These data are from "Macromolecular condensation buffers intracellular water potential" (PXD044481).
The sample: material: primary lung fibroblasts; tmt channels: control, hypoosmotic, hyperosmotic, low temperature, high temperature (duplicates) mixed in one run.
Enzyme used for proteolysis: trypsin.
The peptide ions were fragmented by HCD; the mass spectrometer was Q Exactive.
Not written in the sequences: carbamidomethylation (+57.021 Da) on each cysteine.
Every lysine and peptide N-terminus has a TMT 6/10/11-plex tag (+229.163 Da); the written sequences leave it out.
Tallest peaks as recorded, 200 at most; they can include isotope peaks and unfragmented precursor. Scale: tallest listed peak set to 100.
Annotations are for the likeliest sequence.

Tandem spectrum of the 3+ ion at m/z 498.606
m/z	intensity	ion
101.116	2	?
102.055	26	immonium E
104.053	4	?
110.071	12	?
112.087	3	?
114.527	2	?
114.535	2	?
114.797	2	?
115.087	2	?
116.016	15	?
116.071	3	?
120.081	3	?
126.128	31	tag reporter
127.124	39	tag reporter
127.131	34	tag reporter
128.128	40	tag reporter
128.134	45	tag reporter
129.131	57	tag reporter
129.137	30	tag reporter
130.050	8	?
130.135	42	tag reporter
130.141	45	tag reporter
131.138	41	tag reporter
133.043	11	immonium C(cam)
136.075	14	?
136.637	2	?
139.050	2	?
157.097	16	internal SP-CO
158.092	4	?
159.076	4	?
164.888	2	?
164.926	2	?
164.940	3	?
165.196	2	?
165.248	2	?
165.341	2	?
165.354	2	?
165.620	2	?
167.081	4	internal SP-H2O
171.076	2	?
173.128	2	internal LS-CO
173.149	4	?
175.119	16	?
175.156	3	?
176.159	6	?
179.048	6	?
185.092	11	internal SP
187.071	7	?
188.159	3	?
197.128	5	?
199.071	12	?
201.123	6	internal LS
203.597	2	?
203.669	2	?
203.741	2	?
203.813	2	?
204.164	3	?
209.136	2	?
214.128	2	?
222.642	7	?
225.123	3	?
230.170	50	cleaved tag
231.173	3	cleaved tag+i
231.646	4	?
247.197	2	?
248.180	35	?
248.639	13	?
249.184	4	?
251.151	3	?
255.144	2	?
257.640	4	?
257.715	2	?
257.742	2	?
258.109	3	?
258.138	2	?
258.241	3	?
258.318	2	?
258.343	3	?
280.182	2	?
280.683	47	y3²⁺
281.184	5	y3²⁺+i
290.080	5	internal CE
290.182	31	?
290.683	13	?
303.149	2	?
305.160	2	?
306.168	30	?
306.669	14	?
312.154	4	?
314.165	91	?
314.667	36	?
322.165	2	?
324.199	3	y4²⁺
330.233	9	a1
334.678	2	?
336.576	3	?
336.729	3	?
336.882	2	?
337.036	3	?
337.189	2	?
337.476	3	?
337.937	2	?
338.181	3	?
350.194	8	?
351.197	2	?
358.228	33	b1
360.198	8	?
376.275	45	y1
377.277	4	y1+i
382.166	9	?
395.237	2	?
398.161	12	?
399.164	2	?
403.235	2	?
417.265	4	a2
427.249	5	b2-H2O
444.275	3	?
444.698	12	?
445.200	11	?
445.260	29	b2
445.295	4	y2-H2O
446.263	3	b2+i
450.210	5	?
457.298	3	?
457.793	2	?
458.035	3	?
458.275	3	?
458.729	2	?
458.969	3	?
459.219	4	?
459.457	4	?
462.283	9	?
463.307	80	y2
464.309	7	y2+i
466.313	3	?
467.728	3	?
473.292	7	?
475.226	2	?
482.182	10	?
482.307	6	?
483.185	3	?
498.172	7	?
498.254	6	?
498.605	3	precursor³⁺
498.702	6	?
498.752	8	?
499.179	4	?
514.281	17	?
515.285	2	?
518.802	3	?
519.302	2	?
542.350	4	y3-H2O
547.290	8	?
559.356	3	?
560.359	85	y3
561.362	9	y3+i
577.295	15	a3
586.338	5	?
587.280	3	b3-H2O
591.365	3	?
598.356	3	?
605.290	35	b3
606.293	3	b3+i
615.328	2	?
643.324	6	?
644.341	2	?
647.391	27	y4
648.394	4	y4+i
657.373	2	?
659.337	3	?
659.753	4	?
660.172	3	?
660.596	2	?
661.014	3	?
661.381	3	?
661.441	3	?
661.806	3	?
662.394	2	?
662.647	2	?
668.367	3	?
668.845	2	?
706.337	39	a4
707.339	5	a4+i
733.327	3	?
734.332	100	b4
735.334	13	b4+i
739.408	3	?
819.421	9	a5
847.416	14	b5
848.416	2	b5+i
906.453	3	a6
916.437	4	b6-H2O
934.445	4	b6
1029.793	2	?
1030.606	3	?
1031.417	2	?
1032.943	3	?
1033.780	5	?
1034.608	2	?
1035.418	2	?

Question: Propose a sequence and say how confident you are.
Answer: QSCELSPSK - confident